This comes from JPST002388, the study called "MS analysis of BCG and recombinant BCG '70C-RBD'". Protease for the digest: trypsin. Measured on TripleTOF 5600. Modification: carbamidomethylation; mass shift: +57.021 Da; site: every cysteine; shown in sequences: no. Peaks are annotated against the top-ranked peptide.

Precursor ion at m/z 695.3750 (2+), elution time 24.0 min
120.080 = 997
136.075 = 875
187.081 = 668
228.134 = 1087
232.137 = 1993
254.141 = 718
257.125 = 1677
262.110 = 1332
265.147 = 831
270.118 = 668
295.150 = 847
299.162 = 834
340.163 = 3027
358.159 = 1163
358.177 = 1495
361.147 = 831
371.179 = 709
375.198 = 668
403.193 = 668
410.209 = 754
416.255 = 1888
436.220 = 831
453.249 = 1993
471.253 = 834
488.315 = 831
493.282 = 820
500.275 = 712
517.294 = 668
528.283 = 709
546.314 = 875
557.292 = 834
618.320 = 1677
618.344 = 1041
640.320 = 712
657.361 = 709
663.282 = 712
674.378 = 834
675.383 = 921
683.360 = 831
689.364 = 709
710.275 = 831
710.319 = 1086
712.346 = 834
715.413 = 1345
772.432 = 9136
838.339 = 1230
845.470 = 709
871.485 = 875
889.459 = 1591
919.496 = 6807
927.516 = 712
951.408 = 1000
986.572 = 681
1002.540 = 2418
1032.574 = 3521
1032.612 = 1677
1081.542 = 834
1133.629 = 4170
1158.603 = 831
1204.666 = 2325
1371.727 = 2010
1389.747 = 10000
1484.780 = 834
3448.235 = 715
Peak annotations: imm(F) (120.080); internal-GGL (228.134); y2 (232.137); b3 (257.125); b4-H2O (340.163); b4 (358.177); internal-LFGG (375.198); y4 (416.255); b5-H2O (453.249); b5 (471.253); y5-NH3 (528.283); b6 (618.320); y7 (715.413); y8 (772.432); b9 (845.470); y9 (919.496); y10 (1032.574); y11 (1133.629); b12 (1158.603); y12 (1204.666); precursor (1389.747)
ID: NAATLFGGLEAIGR (prob. 0.99)
PTMs: none | Molecular formula: C61H100N18O19 | Mass error: -4.1 ppm | Bonds covered: 9 of 13 | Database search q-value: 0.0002 | Stretches of unproven order: N1-A2, G8-L9, A11-I12, G13-R14